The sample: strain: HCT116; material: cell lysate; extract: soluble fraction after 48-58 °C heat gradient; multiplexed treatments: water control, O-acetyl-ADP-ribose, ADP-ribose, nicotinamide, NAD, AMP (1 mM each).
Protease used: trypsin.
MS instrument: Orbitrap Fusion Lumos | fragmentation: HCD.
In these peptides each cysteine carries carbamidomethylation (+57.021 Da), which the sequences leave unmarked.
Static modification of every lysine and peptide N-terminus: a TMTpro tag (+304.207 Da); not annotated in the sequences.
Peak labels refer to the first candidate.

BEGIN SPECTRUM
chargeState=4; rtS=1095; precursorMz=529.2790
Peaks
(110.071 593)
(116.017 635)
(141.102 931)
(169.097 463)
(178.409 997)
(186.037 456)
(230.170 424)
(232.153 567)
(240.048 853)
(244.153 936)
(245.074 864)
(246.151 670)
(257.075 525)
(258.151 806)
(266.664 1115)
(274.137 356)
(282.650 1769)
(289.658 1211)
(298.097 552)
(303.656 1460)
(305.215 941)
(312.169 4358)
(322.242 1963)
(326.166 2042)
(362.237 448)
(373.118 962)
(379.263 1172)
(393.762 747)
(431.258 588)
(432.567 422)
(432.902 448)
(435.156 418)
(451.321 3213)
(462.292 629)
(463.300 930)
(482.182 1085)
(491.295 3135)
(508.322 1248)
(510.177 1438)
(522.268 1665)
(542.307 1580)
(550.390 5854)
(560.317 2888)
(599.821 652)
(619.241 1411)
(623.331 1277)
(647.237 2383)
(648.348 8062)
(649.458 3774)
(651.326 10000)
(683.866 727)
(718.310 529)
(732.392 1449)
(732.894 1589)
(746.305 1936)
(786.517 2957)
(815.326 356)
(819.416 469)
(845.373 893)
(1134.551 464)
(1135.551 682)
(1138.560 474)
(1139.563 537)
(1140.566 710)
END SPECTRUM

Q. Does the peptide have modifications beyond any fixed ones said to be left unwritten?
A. No modification to report.

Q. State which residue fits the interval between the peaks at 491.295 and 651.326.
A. Here the gap is 160.031, a match for cysteine (C) with carbamidomethylation with its residue mass of 160.031.

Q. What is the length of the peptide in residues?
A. 12 residues in total.

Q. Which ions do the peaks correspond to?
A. [(451.321, "y1 +K"), (550.390, "y2 +V"), (649.458, "y3 +V"), (786.517, "y4 +H"), (393.762, "y4²⁺"), (462.292, "y5²⁺ +H"), (542.307, "y6²⁺ +C"), (599.821, "y7²⁺ +D"), (648.348, "y8²⁺ +P"), (432.567, "y8³⁺"), (683.866, "y9²⁺ +A"), (732.392, "y10²⁺ +P"), (491.295, "b1 +W"), (651.326, "b2 +C"), (819.416, "b4 +PA"), (463.300, "a1"), (623.331, "a2"), (141.102, "internal PA-CO"), (169.097, "internal PA"), (298.097, "internal CH"), (373.118, "internal PDC"), (435.156, "internal CHH"), (510.177, "internal PDCH"), (647.237, "internal PDCHH"), (746.305, "internal PDCHHV"), (110.071, "H immonium"), (305.215, "whole tag"), (432.902, "y8³⁺ 13C"), (732.894, "y10²⁺ 13C")]

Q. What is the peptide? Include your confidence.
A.
#1 WCPAPDCHHVVK - 99%

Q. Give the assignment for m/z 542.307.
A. The ion y6²⁺ gives the peak at m/z 542.307; it corresponds to the last 6 residues (CHHVVK), charge 2+.

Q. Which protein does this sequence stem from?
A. E3 ubiquitin-protein ligase ARIH1 (ARIH1, Q9Y4X5), residues 275 to 286.